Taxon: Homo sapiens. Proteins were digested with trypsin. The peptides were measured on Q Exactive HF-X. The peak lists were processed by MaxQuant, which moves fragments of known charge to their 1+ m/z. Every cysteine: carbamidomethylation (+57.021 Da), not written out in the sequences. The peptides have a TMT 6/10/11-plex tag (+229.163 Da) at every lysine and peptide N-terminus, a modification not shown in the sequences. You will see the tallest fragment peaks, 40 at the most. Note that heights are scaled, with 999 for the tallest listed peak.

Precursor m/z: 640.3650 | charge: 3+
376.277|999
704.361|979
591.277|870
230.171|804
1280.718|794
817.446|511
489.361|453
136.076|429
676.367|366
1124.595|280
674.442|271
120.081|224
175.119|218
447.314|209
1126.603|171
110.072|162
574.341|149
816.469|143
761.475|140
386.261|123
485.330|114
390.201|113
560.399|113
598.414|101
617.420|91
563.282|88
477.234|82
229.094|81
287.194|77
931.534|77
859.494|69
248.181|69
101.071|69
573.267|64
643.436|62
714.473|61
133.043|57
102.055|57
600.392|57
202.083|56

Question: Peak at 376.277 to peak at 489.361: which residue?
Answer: Difference 113.084, in line with leucine or isoleucine (L/I) (residue mass 113.084).

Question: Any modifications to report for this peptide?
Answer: No, nothing to report.

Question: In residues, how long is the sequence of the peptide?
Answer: 13 residues.

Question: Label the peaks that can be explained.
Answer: 376.277 y1; 489.361 y2; 617.420 y3; 674.442 y4; 761.475 y5; 390.201 b1; 477.234 b2; 591.277 b3; 704.361 b4; 817.446 b5; 600.392 y3-NH3; 573.267 b3-H2O; 563.282 a3; 676.367 a4; 202.083 int. SN; 229.094 int. NN; 101.071 immonium Q; 133.043 immonium C(cam); 230.171 cleaved tag

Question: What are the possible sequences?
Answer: CSNILLNNSGQIK (very strong)